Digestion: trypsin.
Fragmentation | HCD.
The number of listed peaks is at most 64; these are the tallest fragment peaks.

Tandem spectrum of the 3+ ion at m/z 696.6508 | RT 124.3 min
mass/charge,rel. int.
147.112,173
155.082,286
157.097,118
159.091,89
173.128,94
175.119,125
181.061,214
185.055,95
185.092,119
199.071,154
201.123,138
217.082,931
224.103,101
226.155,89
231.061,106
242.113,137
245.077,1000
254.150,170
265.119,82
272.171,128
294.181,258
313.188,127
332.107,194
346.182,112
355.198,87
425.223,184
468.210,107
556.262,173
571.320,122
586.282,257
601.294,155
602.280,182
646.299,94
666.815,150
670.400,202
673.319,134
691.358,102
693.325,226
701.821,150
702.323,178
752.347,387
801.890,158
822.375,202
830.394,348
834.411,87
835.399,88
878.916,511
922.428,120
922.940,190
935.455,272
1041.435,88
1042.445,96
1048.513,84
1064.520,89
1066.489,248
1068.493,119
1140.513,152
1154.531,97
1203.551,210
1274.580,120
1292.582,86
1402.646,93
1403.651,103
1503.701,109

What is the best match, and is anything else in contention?
DESPGVTGAAHMLEHMMFK - high

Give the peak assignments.
y1 = 147.112, internal PG = 155.082, internal GV = 157.097, internal VT-CO = 173.128, internal SP = 185.092, internal VT = 201.123, a2 = 217.082, internal SPG-H2O = 224.103, internal SPG = 242.113, b2 = 245.077, internal PGV = 254.150, y2 = 294.181, b3 = 332.107, internal PGVT = 355.198, y3 = 425.223, y4 = 556.262, y16^3 = 586.282, y9^2 = 602.280, y11^2 = 673.319, y5 = 693.325, y12^2 = 701.821, y12^2+i = 702.323, y13^2 = 752.347, y14^2 = 801.890, y6 = 822.375, y15^2 = 830.394, y16^2 = 878.916, y17^2 = 922.428, y7 = 935.455, y8 = 1066.489, y9 = 1203.551, y10 = 1274.580, y12 = 1402.646, y12+i = 1403.651, y13 = 1503.701